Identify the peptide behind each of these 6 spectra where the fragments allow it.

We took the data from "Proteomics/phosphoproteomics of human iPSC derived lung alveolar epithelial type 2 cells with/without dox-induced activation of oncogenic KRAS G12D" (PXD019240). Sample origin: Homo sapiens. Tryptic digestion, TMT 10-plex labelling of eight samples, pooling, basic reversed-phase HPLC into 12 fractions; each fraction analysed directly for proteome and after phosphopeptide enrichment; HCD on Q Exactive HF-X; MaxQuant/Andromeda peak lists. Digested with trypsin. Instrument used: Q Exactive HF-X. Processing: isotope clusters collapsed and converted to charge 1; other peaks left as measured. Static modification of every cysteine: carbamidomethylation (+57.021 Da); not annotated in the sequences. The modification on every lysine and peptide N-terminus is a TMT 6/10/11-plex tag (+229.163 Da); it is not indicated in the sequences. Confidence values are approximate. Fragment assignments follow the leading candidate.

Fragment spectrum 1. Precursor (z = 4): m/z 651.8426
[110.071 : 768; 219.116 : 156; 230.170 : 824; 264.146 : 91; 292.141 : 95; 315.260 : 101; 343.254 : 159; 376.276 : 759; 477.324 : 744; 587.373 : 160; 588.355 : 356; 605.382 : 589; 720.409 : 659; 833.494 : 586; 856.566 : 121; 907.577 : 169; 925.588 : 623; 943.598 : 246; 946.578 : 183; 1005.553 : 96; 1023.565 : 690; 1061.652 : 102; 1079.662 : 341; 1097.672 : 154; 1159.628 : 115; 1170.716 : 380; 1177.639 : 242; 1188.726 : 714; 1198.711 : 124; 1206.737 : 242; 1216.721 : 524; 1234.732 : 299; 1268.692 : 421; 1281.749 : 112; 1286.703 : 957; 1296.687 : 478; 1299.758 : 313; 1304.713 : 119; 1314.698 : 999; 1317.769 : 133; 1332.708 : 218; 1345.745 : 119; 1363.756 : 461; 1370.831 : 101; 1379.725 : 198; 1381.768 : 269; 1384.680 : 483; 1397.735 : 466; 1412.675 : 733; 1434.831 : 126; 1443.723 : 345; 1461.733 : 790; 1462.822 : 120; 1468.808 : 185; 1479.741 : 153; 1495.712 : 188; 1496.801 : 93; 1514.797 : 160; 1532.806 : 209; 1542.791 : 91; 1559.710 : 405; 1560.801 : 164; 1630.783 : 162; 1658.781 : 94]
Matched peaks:
m/z 376.276: y1 +K
m/z 477.324: y2 +T
m/z 605.382: y3 +Q
m/z 720.409: y4 +D
m/z 833.494: y5 +L
m/z 946.578: y6 +I
m/z 343.254: b1 +I
m/z 1412.675: b8
m/z 1559.710: b9 +M(+15.99)
m/z 1658.781: b10 +V
m/z 587.373: y3-H2O
m/z 588.355: y3-NH3
m/z 856.566: b4-H3PO4
m/z 1023.565: b5-H3PO4
m/z 1177.639: b7-H3PO4
m/z 1314.698: b8-H3PO4
m/z 1461.733: b9-H3PO4
m/z 1495.712: b9-CH4SO
m/z 1560.801: b10-H3PO4
m/z 315.260: a1
m/z 1384.680: a8
m/z 1630.783: a10
m/z 292.141: PGH internal
m/z 110.071: immonium H
m/z 230.170: whole tag
Possible identities:
#1 IS(+79.97)SKS(+79.97)PGHM(+15.99)VILDQTK: 0.50
#2 ISS(+79.97)KS(+79.97)PGHM(+15.99)VILDQTK: 0.45
Protein: SAFB-like transcription modulator (SLTM, Q9NWH9) | Protein positions: 549-564 | Organism: Homo sapiens | Observed mass: 2603.341 Da

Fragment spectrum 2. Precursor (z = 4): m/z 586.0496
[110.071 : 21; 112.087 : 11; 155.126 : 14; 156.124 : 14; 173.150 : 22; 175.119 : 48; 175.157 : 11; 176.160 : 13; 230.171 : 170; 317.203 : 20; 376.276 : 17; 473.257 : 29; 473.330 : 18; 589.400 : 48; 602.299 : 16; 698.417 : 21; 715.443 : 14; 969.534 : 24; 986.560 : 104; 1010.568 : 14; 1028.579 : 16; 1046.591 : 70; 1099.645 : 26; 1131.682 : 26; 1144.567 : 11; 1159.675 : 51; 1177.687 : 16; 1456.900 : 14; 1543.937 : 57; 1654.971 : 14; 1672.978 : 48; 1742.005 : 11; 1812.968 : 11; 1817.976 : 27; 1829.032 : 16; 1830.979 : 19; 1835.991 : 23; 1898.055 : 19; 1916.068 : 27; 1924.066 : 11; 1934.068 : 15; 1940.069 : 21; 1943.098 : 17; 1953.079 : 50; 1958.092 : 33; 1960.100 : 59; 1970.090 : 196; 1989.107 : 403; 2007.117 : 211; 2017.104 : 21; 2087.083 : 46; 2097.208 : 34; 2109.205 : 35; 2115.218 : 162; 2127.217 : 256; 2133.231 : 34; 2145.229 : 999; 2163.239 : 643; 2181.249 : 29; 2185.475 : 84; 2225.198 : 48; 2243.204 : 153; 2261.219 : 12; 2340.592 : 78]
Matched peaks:
m/z 175.119: y1 +R
m/z 589.400: y3 +GK
m/z 317.203: b1 +S
m/z 1144.567: b6
m/z 715.443: y5-H3PO4
m/z 986.560: y8-H3PO4
m/z 1099.645: y9-H3PO4
m/z 1456.900: y10-H3PO4
m/z 1543.937: y11-H3PO4
m/z 1672.978: y12-H3PO4
m/z 473.257: b3-H3PO4
m/z 602.299: b4-H3PO4
m/z 1046.591: b6-H3PO4
m/z 1159.675: b7-H3PO4
m/z 112.087: immonium R-NH3
m/z 230.171: whole tag
Possible identities:
#1 SS(+79.97)SESKLPSSGS(+79.97)GKR: 0.20
#2 SSS(+79.97)ESKLPSSGS(+79.97)GKR: 0.15
#3 SS(+79.97)SESKLPS(+79.97)SGSGKR: 0.15
#4 SS(+79.97)SESKLPSS(+79.97)GSGKR: 0.10
#5 none of these: 0.40
Observed mass: 2340.169 Da

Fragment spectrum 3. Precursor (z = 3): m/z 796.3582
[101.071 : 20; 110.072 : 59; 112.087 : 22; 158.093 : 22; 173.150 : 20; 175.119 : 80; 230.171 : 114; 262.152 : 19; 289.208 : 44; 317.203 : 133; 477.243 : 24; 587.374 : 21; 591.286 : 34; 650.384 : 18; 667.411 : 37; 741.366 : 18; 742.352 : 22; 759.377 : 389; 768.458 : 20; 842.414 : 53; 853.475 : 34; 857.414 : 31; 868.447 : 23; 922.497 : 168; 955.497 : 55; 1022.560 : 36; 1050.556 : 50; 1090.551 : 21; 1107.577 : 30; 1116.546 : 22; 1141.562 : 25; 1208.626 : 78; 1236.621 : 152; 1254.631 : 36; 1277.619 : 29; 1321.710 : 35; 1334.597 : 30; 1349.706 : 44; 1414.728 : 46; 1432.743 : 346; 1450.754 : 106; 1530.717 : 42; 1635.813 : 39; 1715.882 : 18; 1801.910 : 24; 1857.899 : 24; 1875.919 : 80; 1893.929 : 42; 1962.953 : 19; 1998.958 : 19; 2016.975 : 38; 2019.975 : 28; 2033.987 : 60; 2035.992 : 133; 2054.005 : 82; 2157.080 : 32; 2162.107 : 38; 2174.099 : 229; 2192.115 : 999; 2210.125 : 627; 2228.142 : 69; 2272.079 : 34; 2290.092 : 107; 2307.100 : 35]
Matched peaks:
m/z 175.119: y1 +R
m/z 262.152: y2 +S
m/z 477.243: y4 +SQ
m/z 591.286: y5 +N
m/z 759.377: y7 +PA
m/z 317.203: b1 +S
m/z 667.411: b4 +PPR
m/z 853.475: b6 +EG
m/z 1334.597: b10
m/z 158.093: y1-NH3
m/z 741.366: y7-H2O
m/z 742.352: y7-NH3
m/z 842.414: y8-H3PO4
m/z 955.497: y9-H3PO4
m/z 1141.562: y11-H3PO4
m/z 650.384: b4-NH3
m/z 922.497: b7-H3PO4
m/z 1050.556: b8-H3PO4
m/z 1107.577: b9-H3PO4
m/z 1236.621: b10-H3PO4
m/z 1349.706: b11-H3PO4
m/z 1530.717: b12-H3PO4
m/z 289.208: a1
m/z 101.071: immonium Q
m/z 112.087: immonium R-NH3
m/z 230.171: whole tag
Possible identities:
#1 SPPREGS(+79.97)QGELT(+79.97)PANSQSR: 0.99
PTMs: phosphorylation on S7 and phosphorylation on T12 | Monoisotopic mass: 2386.0518 Da | Protein: COP9 signalosome complex subunit 1 (GPS1, Q13098) | Protein positions: 468-486 | Organism: Homo sapiens | Observed mass: 2386.053 Da

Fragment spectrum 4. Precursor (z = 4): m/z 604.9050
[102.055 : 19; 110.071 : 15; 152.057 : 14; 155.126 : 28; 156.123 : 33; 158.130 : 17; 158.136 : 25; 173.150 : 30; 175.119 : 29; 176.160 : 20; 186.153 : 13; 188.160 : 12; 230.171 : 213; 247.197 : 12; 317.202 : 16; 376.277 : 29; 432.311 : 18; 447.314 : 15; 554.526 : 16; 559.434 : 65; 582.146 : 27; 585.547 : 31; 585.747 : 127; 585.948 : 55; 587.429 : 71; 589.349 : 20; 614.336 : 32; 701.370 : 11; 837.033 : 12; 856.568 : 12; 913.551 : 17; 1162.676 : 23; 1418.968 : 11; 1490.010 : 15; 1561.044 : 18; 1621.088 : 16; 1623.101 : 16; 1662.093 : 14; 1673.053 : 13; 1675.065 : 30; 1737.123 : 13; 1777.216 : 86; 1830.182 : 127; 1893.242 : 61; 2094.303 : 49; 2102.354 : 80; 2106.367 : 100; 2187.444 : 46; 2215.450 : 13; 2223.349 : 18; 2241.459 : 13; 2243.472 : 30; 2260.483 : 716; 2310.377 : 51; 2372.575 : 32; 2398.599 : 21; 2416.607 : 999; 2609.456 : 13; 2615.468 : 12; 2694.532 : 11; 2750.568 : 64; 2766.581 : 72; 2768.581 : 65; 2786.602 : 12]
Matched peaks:
m/z 376.277: y1 +K
m/z 447.314: y2 +A
m/z 1418.968: y7
m/z 1490.010: y8 +A
m/z 1561.044: y9 +A
m/z 1662.093: y10 +T
m/z 1830.182: y12 +PA
m/z 587.429: b1 +K
m/z 856.568: b4 +PAT
m/z 559.434: a1
m/z 2416.607: precursor
m/z 230.171: whole tag
Possible identities:
#1 KPATAAGTKKVAK: 0.90
PTMs: only the fixed ones | Monoisotopic mass: 2415.5915 Da | Protein: Histone H1.3 (H1-3, P16402) | Protein positions: 161-173 | Organism: Homo sapiens | Observed mass: 2415.591 Da

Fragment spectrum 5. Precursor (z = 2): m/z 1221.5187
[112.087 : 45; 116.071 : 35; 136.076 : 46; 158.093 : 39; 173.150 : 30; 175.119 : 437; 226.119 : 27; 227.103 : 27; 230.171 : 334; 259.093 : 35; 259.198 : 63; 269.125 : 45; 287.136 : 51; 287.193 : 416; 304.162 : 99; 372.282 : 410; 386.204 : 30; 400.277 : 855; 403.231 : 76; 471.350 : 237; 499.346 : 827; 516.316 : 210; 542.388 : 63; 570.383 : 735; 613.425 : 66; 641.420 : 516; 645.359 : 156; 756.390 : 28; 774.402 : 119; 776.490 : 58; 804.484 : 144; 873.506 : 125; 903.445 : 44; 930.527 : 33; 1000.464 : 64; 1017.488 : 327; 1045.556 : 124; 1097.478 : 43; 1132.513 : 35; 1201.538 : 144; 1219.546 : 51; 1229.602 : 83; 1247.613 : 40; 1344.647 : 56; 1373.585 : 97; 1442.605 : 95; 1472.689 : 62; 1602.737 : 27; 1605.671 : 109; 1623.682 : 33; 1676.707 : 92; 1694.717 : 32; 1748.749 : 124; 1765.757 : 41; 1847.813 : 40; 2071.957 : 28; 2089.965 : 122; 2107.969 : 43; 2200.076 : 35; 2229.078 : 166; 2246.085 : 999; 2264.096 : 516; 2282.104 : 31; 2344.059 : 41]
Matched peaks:
m/z 175.119: y1 +R
m/z 304.162: y2 +E
m/z 403.231: y3 +V
m/z 516.316: y4 +L
m/z 645.359: y5 +E
m/z 774.402: y6 +E
m/z 903.445: y7 +E
m/z 1017.488: y8 +N
m/z 1132.513: y9 +D
m/z 287.193: b1 +G
m/z 400.277: b2 +L
m/z 499.346: b3 +V
m/z 570.383: b4 +A
m/z 641.420: b5 +A
m/z 804.484: b6 +Y
m/z 158.093: y1-NH3
m/z 287.136: y2-NH3
m/z 386.204: y3-NH3
m/z 756.390: y6-H2O
m/z 1000.464: y8-NH3
m/z 1201.538: y10-H3PO4
m/z 1373.585: y12-H3PO4
m/z 873.506: b7-H3PO4
m/z 930.527: b8-H3PO4
m/z 1045.556: b9-H3PO4
m/z 259.198: a1
m/z 372.282: a2
m/z 471.350: a3
m/z 542.388: a4
m/z 613.425: a5
m/z 776.490: a6
m/z 259.093: EE internal
m/z 112.087: immonium R-NH3
m/z 136.076: immonium Y
m/z 230.171: whole tag
Possible identities:
#1 GLVAAYS(+79.97)GDS(+79.97)DNEEELVER: 0.99
PTMs: phosphorylation on S7 and phosphorylation on S10 | Monoisotopic mass: 2441.0240 Da | Protein: RNA-binding protein 5 (RBM5, P52756) | Protein positions: 615-633 | Organism: Homo sapiens | Observed mass: 2441.023 Da

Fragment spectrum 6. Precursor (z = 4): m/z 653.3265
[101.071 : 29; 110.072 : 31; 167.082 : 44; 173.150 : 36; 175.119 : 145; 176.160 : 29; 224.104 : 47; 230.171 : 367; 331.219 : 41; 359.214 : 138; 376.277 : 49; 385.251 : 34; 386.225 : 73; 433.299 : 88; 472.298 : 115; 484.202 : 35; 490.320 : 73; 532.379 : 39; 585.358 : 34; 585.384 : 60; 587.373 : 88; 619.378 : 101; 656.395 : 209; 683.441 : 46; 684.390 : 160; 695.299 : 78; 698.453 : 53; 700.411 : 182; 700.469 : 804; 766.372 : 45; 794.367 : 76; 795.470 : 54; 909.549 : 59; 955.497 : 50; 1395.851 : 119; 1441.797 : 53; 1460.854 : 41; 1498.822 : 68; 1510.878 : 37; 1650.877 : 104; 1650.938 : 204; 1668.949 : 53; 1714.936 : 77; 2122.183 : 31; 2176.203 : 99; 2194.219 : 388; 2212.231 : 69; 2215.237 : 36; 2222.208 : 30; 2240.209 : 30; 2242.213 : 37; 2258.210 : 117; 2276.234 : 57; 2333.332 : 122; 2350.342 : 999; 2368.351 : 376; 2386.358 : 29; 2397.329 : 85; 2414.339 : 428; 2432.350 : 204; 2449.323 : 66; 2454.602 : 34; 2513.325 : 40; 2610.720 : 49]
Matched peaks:
m/z 175.119: y1 +R
m/z 532.379: y2 +K
m/z 700.469: y4 +PA
m/z 359.214: b1 +E
m/z 472.298: b2 +I
m/z 585.384: b3 +I
m/z 700.411: b4 +D
m/z 683.441: y4-NH3
m/z 385.251: y5-H3PO4++
m/z 955.497: b7-H3PO4
m/z 1441.797: b9-H3PO4
m/z 1498.822: b10-H3PO4
m/z 331.219: a1
m/z 230.171: whole tag
Possible identities:
#1 EIIDAS(+79.97)DKEGM(+15.99)S(+79.97)PAKR: 0.99
PTMs: phosphorylation on S6, oxidation on M11 and phosphorylation on S12 | Monoisotopic mass: 2609.2782 Da | Protein: Serine/threonine-protein kinase PRP4 homolog (PRP4K, Q13523) | Protein positions: 82-97 | Organism: Homo sapiens | Observed mass: 2609.277 Da